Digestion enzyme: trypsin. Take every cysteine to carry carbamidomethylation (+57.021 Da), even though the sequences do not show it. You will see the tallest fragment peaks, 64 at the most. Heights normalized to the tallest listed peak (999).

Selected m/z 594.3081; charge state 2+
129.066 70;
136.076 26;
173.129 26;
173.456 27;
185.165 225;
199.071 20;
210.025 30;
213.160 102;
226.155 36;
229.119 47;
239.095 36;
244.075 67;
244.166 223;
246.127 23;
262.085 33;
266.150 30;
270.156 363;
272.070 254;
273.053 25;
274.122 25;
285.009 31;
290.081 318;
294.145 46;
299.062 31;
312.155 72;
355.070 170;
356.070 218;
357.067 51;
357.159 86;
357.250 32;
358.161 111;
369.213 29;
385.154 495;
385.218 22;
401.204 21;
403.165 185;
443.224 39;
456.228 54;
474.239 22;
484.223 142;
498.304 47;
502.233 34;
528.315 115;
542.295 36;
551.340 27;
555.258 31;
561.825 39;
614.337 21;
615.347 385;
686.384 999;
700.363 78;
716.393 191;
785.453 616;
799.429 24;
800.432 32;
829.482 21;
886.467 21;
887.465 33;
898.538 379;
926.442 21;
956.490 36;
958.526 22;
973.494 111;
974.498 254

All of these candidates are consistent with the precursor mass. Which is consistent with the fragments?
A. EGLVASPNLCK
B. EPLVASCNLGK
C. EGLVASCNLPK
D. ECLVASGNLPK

Option: D; peptide: ECLVASGNLPK. Matched b and y ions per candidate: 0 for A, 0 for B, 2 for C and 10 for D.

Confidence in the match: 99%
Identified fragments:
- y2, 244.166
- y3, 357.250
- y5, 528.315
- y6, 615.347
- y7, 686.384
- y8, 785.453
- y9, 898.538
- b2, 290.081
- b3, 403.165
- b4, 502.233
- y2-18, 226.155
- b2-18, 272.070
- b3-18, 385.154
- b4-18, 484.223
- b5-18, 555.258
- b9-18, 926.442
- a2, 262.085
- a4, 474.239
- internal LV-28, 185.165
- internal LV, 213.160
- internal CL-28, 246.127
- internal CL, 274.122